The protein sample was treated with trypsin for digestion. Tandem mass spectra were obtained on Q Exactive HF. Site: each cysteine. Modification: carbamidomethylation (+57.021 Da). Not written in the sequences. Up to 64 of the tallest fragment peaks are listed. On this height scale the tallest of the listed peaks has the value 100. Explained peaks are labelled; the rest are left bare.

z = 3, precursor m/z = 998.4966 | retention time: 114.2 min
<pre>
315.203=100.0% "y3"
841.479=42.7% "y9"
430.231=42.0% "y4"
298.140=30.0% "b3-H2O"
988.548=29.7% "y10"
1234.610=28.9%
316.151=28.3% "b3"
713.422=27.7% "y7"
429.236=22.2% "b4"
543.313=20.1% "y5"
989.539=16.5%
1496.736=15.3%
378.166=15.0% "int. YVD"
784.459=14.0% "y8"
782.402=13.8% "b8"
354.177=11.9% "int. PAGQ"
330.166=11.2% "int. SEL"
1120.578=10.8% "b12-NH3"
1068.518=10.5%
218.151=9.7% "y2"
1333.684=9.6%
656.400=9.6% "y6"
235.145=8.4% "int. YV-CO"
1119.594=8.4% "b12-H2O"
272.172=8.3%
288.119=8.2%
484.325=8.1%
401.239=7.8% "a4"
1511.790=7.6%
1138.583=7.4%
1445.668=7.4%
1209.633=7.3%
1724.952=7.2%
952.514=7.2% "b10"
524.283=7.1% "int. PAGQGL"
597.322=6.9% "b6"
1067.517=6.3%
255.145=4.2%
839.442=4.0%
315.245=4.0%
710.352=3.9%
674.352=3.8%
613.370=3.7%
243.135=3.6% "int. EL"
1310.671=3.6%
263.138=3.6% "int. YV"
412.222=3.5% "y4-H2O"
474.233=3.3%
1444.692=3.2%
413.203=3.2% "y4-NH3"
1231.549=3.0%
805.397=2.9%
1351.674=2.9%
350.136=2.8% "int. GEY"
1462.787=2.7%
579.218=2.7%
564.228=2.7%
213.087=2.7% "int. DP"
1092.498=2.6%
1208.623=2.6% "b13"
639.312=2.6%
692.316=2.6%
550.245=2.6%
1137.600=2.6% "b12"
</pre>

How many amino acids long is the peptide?
30 residues in total.

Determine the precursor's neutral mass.
2992.468 Da, which is the difference m/z − 1.00728 multiplied by 3.

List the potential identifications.
VSELPAGQGLNAASGEYVDM[+15.9949]FGAGIIDPAK (90%)

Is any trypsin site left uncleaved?
Zero missed sites.